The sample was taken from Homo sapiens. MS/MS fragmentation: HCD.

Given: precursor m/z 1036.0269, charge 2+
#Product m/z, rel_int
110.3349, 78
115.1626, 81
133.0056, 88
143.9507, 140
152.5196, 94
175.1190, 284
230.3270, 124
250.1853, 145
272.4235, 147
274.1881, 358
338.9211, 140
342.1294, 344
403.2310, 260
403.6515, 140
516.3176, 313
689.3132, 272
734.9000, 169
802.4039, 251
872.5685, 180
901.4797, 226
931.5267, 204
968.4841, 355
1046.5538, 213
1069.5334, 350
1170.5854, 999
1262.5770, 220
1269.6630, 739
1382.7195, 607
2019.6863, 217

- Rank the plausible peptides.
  {"FSPEDIIVTTSNNHIEVR": 0.99}

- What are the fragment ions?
  y(1) = 175.1190, y(2) = 274.1881, y(3) = 403.2310, y(4) = 516.3176, y(8) = 968.4841, y(9) = 1069.5334, y(10) = 1170.5854, y(11) = 1269.6630, y(12) = 1382.7195, b(6) = 689.3132, b(7) = 802.4039, b(8) = 901.4797, internal PED = 342.1294

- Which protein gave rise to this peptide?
  Heat shock protein beta-7 (HSPB7, Q9UBY9), residues 91 to 108.

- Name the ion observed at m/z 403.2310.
  m/z 403.2310 is due to y(3), that is, the last 3 residues (EVR), charge 1+.

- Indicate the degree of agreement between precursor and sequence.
  The theoretical value, m/z 1036.0264, yields a relative error of +0.5 ppm.

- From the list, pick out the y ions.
  y1, y2, y3, y4, y8, y9, y10, y11 and y12.